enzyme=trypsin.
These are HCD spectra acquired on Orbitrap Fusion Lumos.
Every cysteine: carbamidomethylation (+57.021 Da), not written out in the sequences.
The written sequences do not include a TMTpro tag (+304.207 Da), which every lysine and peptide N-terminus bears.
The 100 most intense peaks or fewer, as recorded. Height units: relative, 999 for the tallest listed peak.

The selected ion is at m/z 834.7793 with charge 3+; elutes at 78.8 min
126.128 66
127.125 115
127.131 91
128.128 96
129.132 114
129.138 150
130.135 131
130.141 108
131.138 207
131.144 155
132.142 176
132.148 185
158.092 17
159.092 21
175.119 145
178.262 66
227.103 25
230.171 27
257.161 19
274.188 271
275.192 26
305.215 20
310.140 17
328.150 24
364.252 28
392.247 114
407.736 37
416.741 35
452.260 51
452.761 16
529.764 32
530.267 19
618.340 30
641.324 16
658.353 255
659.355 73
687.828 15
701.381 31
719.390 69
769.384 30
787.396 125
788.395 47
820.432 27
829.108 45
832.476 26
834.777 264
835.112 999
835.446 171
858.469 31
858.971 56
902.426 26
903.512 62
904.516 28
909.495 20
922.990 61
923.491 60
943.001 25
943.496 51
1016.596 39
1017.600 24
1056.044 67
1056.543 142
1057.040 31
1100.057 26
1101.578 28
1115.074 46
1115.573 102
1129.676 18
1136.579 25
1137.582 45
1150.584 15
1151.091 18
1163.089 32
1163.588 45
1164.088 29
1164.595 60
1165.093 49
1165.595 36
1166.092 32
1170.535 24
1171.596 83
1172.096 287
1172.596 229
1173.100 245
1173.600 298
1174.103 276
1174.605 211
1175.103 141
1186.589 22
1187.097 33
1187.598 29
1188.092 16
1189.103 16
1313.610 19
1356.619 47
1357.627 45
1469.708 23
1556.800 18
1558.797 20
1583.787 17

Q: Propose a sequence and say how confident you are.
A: SPETIALIWERDEPGTEVR
Conf.: near certain

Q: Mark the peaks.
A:
ion	m/z
reporter ion	126.128
reporter ion	127.125
reporter ion	127.131
reporter ion	128.128
reporter ion	129.132
reporter ion	129.138
reporter ion	130.135
reporter ion	130.141
reporter ion	131.138
reporter ion	131.144
reporter ion	132.142
reporter ion	132.148
y1-NH3	158.092
immonium W	159.092
y1	175.119
internal-PE	227.103
y2-NH3	257.161
y2	274.188
y2 13C	275.192
cleaved tag	305.215
internal-PET-H2O	310.140
internal-PET	328.150
a1	364.252
b1	392.247
y9++	529.764
y9++ 13C	530.267
b3	618.340
y6-NH3	641.324
y6	658.353
y6 13C	659.355
b4-H2O	701.381
b4	719.390
y7-H2O	769.384
y7	787.396
y7 13C	788.395
precursor-NH3+++	829.108
b5	832.476
precursor+++	834.777
b12++	858.469
b12++ 13C	858.971
y8	902.426
b6	903.512
b6 13C	904.516
b13++	922.990
b13++ 13C	923.491
y16++	943.001
y16++ 13C	943.496
b7	1016.596
b7 13C	1017.600
y18++	1056.044
y18++ 13C	1056.543
y18++ 13C2	1057.040
b17++	1115.074
b17++ 13C	1115.573
b8	1129.676
y10-NH3	1170.535
y11-NH3	1356.619
y11-NH3 13C	1357.627
y12-NH3	1469.708